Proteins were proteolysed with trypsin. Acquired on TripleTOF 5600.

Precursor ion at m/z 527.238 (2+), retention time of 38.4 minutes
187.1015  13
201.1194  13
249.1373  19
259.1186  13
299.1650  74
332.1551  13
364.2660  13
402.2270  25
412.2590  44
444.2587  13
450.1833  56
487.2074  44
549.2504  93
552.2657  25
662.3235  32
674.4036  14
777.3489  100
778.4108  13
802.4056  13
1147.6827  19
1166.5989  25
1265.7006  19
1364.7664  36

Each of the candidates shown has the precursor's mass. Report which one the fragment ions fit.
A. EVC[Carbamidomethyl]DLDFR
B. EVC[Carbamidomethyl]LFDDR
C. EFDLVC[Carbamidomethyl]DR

C, that is, EFDLVC[Carbamidomethyl]DR.

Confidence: 0.99
Fragment matches: 450.1833 = y3 | 549.2504 = y4 | 662.3235 = y5 | 777.3489 = y6